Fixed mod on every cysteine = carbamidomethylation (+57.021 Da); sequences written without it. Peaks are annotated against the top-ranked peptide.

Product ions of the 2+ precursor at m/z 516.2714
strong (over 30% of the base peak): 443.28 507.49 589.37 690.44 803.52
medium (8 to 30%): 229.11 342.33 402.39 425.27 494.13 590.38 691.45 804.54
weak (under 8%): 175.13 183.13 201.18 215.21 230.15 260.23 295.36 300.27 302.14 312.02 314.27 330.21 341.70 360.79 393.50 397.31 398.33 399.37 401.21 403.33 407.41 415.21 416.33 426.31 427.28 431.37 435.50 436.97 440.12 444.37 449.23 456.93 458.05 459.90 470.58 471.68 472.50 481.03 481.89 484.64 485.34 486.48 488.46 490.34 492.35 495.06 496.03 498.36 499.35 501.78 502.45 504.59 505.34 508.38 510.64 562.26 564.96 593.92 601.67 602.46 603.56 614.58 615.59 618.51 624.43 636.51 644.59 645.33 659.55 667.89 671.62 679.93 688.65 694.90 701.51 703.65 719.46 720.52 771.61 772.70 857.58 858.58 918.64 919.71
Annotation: 492.35 y3 +MWR; 589.37 y4 +P; 295.36 y4 2+; 690.44 y5 +T; 803.52 y6 +I; 402.39 y6 2+; 918.64 y7 +D; 229.11 b2 +LD; 342.33 b3 +I; 443.28 b4 +T; 857.58 b7 +PMW; 425.27 b4-H2O; 201.18 a2; 314.27 a3; 507.49 precursor-H2O 2+; 426.31 b4-H2O iso1; 444.37 b4 iso1; 590.38 y4 iso1; 691.45 y5 iso1; 804.54 y6 iso1; 858.58 b7 iso1
Matches:
- LDITPMWR | high, 99%
Mods: none; Elemental formula: C47H74N12O12S; Monoisotopic mass: 1030.5270 Da; Mass error: +1.2 ppm; Explained intensity: 71%; From protein: Menaquinol:cytochrome c reductase cytochrome b subunit (qcrB, P46912); Observed mass: 1030.528 Da; Order taken from the database: M6-W7

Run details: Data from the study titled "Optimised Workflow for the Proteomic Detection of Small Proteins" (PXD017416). The specimen is from Bacillus subtilis subsp. subtilis str. 168. Experimental condition: strain: 168 trp+; material: cells; extract: trypsin digest; method: LTQ Orbitrap Elite, CID. Proteins were cut into peptides with trypsin. Ion dissociation was performed by CID. MS2 resolution: low (0.5 m/z tolerance).